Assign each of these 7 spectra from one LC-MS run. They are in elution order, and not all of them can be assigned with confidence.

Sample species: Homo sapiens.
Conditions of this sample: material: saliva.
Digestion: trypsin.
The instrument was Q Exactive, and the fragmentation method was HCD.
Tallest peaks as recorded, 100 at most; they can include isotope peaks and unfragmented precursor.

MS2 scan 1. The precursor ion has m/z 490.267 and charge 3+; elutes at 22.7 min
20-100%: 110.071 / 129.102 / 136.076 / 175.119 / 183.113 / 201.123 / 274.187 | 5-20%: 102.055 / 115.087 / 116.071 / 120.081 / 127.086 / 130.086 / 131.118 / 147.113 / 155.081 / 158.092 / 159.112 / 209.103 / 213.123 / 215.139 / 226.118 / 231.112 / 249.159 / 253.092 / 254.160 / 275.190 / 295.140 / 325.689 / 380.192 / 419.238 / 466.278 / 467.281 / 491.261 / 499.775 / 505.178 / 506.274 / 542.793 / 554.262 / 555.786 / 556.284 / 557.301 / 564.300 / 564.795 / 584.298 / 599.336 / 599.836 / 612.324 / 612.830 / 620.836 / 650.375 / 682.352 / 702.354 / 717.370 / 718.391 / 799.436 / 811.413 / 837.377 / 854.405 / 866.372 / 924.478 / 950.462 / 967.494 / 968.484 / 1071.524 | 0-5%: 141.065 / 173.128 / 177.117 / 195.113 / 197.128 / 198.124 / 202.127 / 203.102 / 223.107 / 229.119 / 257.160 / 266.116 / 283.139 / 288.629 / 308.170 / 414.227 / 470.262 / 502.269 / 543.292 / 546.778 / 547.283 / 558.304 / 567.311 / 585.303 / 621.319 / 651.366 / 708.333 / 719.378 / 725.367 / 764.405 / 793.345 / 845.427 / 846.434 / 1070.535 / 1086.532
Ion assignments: 175.119 -> y(1); 274.187 -> y(2); 195.113 -> y(3)^2; 557.301 -> y(5); 414.227 -> y(7)^2; 499.775 -> y(8)^2; 564.300 -> y(9)^2; 620.836 -> y(10)^2; 229.119 -> b(2); 158.092 -> y(1)-17; 257.160 -> y(2)-17; 555.786 -> y(9)-17^2; 612.324 -> y(10)-17^2; 102.055 -> a(1); 201.123 -> a(2); 202.127 -> a(2) iso1; 275.190 -> y(2) iso1; 556.284 -> y(9)-17^2 iso1; 558.304 -> y(5) iso1; 612.830 -> y(10)-17^2 iso1
Best match: EVIEK(+43.01)NRPADVR
Reliability: 90%
Alternative assignments: none
Theoretical neutral mass: 1467.7794 Da
Protein's organism: Homo sapiens
Measured neutral mass: 1467.779 Da
Order not fixed by the main ion series: E1-V2, N6-R7, P8-A9

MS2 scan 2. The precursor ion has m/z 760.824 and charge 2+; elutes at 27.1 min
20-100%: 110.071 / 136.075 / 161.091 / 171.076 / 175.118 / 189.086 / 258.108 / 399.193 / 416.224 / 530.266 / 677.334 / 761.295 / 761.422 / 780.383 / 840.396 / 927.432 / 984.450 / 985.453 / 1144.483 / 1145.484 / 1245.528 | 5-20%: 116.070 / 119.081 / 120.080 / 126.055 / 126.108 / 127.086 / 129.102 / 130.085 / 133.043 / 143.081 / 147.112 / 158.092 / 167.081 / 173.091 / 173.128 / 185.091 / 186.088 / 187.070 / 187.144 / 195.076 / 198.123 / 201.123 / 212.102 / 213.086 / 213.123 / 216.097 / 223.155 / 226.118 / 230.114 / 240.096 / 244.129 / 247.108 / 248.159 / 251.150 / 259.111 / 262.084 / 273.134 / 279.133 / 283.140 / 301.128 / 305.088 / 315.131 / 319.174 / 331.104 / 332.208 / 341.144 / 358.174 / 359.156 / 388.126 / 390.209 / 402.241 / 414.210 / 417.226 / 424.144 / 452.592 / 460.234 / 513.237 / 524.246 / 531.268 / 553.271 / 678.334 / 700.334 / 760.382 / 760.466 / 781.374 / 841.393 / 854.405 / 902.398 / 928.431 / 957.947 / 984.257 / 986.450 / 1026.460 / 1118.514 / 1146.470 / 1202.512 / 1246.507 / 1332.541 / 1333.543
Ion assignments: 175.118 -> y(1); 319.174 -> y(3); 416.224 -> y(4); 530.266 -> y(5); 677.334 -> y(6); 840.396 -> y(7); 927.432 -> y(8); 984.450 -> y(9); 1144.483 -> y(10); 1245.528 -> y(11); 189.086 -> b(2); 158.092 -> y(1)-17; 399.193 -> y(4)-17; 513.237 -> y(5)-17; 171.076 -> b(2)-18; 258.108 -> b(3)-18; 359.156 -> b(4)-18; 161.091 -> a(2); 212.102 -> NP internal; 262.084 -> TC(+57.02) internal; 305.088 -> C(+57.02)GS internal; 120.080 -> immonium F; 133.043 -> immonium C(cam); 136.075 -> immonium Y; 259.111 -> b(3)-18 iso1; 417.226 -> y(4) iso1; 531.268 -> y(5) iso1; 678.334 -> y(6) iso1; 841.393 -> y(7) iso1; 928.431 -> y(8) iso1; 985.453 -> y(9) iso1; 986.450 -> y(9) iso2; 1145.484 -> y(10) iso1
Best match: TSSTC(+57.02)GSYFNPGSR
Reliability: 99%
Alternative assignments: none
Theoretical neutral mass: 1519.6362 Da
Measured neutral mass: 1519.633 Da
Order not fixed by the main ion series: T1-S2, G12-S13

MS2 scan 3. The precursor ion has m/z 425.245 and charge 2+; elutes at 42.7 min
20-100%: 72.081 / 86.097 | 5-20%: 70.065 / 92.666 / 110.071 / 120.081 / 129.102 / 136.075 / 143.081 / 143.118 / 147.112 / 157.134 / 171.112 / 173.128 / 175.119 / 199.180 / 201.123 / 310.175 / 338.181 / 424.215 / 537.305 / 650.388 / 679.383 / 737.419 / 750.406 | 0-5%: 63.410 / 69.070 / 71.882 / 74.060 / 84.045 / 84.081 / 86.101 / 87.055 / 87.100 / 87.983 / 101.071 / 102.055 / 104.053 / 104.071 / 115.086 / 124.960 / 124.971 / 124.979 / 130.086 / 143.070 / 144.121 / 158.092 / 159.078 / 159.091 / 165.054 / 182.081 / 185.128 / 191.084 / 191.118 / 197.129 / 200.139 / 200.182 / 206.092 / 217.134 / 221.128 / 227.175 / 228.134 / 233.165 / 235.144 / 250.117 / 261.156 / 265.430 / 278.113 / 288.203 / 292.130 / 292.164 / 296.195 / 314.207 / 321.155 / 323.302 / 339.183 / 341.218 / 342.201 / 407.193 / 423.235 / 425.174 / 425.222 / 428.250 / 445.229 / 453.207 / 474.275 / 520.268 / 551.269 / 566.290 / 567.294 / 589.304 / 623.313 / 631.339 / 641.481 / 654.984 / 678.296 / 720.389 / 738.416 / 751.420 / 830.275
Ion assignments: 175.119 -> y(1); 338.181 -> y(2); 453.207 -> y(3); 566.290 -> y(4); 679.383 -> y(5); 750.406 -> y(6); 171.112 -> b(2); 158.092 -> y(1)-17; 321.155 -> y(2)-17; 143.118 -> a(2); 157.134 -> AL-28 internal; 185.128 -> AL internal; 199.180 -> LL-28 internal; 227.175 -> LL internal; 342.201 -> LLD internal; 72.081 -> immonium V; 86.097 -> immonium L/I; 136.075 -> immonium Y; 87.100 -> immonium L/I iso1; 144.121 -> a(2) iso1; 200.182 -> LL-28 internal iso1; 339.183 -> y(2) iso1; 567.294 -> y(4) iso1
Best match: VALLDYR
Reliability: 99%
Alternative assignments: none
Theoretical neutral mass: 848.4756 Da
Protein's organism: Homo sapiens
Measured neutral mass: 848.475 Da
Order not fixed by the main ion series: none

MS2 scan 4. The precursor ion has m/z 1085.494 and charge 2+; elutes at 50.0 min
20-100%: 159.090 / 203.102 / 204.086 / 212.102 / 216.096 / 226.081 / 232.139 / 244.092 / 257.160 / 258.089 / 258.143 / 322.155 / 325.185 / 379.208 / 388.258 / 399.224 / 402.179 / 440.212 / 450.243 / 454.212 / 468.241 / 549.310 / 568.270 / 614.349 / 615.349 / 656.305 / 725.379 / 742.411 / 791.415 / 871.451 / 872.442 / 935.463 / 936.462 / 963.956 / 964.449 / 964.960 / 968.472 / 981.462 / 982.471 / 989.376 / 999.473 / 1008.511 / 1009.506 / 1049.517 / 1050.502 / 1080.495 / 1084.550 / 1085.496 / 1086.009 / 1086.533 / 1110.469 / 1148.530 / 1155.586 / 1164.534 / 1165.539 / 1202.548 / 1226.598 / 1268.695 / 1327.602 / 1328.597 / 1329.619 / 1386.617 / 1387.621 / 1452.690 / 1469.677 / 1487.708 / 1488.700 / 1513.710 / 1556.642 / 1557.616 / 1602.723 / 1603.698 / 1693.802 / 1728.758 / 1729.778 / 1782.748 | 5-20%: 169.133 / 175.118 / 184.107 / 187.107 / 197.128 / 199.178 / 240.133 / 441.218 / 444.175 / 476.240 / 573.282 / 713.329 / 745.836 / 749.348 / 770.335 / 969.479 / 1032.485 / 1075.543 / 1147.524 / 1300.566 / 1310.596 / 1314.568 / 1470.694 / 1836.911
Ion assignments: 388.258 -> y(3); 614.349 -> y(5); 742.411 -> y(6); 871.451 -> y(7); 1008.511 -> y(8); 1155.586 -> y(9); 1226.598 -> y(10); 1487.708 -> y(12); 1602.723 -> y(13); 963.956 -> y(16)^2; 244.092 -> b(2); 568.270 -> b(5); 1556.642 -> b(13); 1782.748 -> b(15); 257.160 -> y(2)-18; 258.143 -> y(2)-17; 725.379 -> y(6)-17; 1469.677 -> y(12)-18; 226.081 -> b(2)-18; 216.096 -> a(2); 1085.496 -> precursor^2; 325.185 -> PNL internal; 440.212 -> PNLD internal; 441.218 -> PNLD internal iso1; 615.349 -> y(5) iso1; 1009.506 -> y(8) iso1; 1488.700 -> y(12) iso1
Best match: S(+27.99)QPNLDTC(+57.02)AFHEQPELQK
Reliability: 65%
Alternative assignments: (+27.99)-SQPNLDTC(+57.02)AFHEQPELQK, probability 25%
Localization is not certain.
Measured neutral mass: 2168.973 Da

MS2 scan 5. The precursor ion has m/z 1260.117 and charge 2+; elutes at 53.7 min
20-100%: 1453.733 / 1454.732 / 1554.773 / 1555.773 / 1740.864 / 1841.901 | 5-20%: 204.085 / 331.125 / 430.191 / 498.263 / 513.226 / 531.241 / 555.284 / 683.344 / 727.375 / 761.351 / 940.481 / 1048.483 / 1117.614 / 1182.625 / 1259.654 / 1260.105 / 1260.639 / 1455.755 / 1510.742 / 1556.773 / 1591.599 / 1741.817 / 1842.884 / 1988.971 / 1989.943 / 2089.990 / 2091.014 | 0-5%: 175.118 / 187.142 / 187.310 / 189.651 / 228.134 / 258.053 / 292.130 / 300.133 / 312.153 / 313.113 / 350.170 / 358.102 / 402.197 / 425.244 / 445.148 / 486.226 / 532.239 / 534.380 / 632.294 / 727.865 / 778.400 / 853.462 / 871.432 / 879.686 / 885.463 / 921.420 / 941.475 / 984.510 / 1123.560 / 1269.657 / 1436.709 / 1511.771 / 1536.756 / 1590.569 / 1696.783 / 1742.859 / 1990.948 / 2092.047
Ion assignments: 175.118 -> y(1); 498.263 -> y(4); 555.284 -> y(5); 683.344 -> y(6); 853.462 -> y(8); 940.481 -> y(9); 1182.625 -> y(11); 1269.657 -> y(12); 1453.733 -> y(14); 727.375 -> y(14)^2; 1554.773 -> y(15); 1740.864 -> y(16); 1841.901 -> y(17); 1988.971 -> y(18); 2089.990 -> y(19); 1123.560 -> y(21)^2; 331.125 -> b(4); 430.191 -> b(5); 531.241 -> b(6); 1436.709 -> y(14)-17; 1536.756 -> y(15)-18; 313.113 -> b(4)-18; 513.226 -> b(6)-18; 761.351 -> b(8)-18; 1048.483 -> b(10)-18; 402.197 -> a(5); 1260.105 -> precursor^2; 228.134 -> VQ internal; 350.170 -> TFT internal; 1454.732 -> y(14) iso1; 1555.773 -> y(15) iso1; 1556.773 -> y(15) iso2
Best match: DASGVTFTWTPSSGK(+57.02)SAVQGPPER
Reliability: 75%
Alternative assignments: none
Measured neutral mass: 2518.219 Da

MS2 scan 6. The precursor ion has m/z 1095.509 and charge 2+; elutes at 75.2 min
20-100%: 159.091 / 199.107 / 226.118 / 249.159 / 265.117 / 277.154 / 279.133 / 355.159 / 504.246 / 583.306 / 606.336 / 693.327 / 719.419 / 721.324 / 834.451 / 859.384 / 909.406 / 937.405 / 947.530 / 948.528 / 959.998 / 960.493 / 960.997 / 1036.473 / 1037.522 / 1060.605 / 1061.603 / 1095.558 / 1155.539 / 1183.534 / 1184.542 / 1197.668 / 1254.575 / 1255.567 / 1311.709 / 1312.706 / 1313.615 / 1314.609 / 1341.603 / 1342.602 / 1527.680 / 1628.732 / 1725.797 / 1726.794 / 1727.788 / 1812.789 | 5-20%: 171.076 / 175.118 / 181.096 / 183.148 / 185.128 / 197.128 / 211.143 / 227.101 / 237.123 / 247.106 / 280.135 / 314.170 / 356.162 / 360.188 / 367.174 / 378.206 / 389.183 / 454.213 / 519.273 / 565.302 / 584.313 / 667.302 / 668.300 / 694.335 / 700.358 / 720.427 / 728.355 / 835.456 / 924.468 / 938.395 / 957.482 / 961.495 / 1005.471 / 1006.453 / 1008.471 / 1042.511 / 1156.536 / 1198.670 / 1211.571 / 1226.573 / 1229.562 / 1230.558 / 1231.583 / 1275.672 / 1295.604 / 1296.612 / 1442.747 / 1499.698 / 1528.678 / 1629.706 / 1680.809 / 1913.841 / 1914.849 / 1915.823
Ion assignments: 175.118 -> y(1); 519.273 -> y(4); 693.327 -> y(6); 909.406 -> y(8); 1008.471 -> y(9); 1155.539 -> y(10); 1226.573 -> y(11); 1341.603 -> y(12); 1527.680 -> y(13); 1628.732 -> y(14); 1725.797 -> y(15); 1812.789 -> y(16); 1913.841 -> y(17); 277.154 -> b(2); 378.206 -> b(3); 360.188 -> b(3)-18; 249.159 -> a(2); 159.091 -> immonium W; 694.335 -> y(6) iso1; 1156.536 -> y(10) iso1; 1342.602 -> y(12) iso1; 1528.678 -> y(13) iso1; 1726.794 -> y(15) iso1; 1727.788 -> y(15) iso2; 1914.849 -> y(17) iso1
Best match: IYTSPTWS(+27.99)AFVTDSSWSAR
Reliability: 20%
Alternative assignments: IYTSPT(+27.99)WSAFVTDSSWSAR, probability 20%; IYTSPTWSAFVTDS(+27.99)SWSAR, probability 15%; IYTSPTWSAFVTDSS(+27.99)WSAR, probability 15%
Localization is not certain.
Measured neutral mass: 2189.003 Da

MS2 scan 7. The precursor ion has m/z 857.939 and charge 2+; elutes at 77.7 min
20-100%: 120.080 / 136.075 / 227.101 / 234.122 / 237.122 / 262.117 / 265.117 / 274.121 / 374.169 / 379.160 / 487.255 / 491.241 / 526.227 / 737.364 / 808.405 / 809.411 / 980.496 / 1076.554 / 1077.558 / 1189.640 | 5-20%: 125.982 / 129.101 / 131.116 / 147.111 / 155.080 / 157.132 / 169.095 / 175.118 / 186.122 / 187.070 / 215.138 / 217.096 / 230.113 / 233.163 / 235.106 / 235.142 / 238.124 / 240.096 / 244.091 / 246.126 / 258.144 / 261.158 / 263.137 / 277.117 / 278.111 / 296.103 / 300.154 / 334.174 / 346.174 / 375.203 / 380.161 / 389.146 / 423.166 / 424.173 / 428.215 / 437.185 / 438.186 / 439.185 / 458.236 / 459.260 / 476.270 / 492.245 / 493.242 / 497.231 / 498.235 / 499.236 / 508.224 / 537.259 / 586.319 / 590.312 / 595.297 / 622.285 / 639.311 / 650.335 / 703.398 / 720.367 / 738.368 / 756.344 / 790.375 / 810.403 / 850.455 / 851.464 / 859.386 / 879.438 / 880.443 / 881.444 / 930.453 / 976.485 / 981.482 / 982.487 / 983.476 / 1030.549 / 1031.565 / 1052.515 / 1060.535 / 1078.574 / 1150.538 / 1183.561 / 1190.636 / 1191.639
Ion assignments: 147.111 -> y(1); 491.241 -> y(4); 590.312 -> y(5); 703.398 -> y(6); 850.455 -> y(7); 1076.554 -> y(9); 1189.640 -> y(10); 265.117 -> b(2); 379.160 -> b(3); 526.227 -> b(4); 639.311 -> b(5); 129.101 -> y(1)-18; 258.144 -> y(2)-17; 586.319 -> y(10)-18^2; 508.224 -> b(4)-18; 622.285 -> b(5)-17; 237.122 -> a(2); 498.235 -> a(4); 374.169 -> PEF internal; 375.203 -> NFL internal; 487.255 -> FLPE internal; 120.080 -> immonium F; 136.075 -> immonium Y; 238.124 -> a(2) iso1; 380.161 -> b(3) iso1; 492.245 -> y(4) iso1; 851.464 -> y(7) iso1; 1077.558 -> y(9) iso1; 1190.636 -> y(10) iso1; 1191.639 -> y(10) iso2
Best match: TYNFLPEFLVS(+27.99)TQK
Reliability: 85%
Alternative assignments: TYNFLPEFLVST(+27.99)QK, probability 5%
Localization is not certain.
Theoretical neutral mass: 1713.8614 Da
Protein's organism: Homo sapiens
Measured neutral mass: 1713.863 Da
Order not fixed by the main ion series: T1-Y2, P6-E7, S11-Q13